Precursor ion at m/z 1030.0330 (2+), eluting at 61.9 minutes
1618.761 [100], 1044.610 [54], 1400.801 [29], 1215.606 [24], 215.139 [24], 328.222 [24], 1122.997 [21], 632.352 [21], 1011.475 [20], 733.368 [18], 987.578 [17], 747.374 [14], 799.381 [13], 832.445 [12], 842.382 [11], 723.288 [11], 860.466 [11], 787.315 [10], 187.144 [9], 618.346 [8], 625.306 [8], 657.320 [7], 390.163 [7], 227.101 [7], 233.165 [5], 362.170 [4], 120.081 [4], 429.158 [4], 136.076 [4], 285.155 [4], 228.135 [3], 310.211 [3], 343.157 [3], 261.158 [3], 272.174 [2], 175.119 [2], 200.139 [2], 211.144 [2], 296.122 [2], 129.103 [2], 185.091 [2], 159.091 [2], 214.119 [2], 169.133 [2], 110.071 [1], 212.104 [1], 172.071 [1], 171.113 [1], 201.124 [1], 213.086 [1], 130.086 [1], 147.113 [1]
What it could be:
1. TILLPEYSYFVDEALASK, probability 0.90
Modified residues: none
Molecular formula: C97H147N19O30
Theoretical neutral mass: 2058.0561 Da
Matched intensity: 40%
Protein: Transaldolase (PPAR00522_LOCUS17425, A0A7S0VEH6)
Position in protein: 44-61
Observed mass: 2058.051 Da
Order not fixed by the main ion series: T1-I2, P5-F10, E13-S17
Fragment assignments:
  1618.761 y14
  215.139 b2
  328.222 b3
  733.368 y7
  832.445 y8
  187.144 a2
  618.346 y6
  390.163 internal PEY
  362.170 internal FVD
  120.081 F immonium
  136.076 Y immonium
  310.211 b3-H2O
  129.103 y1-H2O
  130.086 y1-NH3
  147.113 y1

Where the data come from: Derived from Polytomella sp. SAG 198.80. Sample conditions: strain: SAG 198.80; material: cells; medium: HAP medium with acetate (1 gC/L); time: exponential growth phase. Digested with trypsin. Instrument: Q Exactive HF.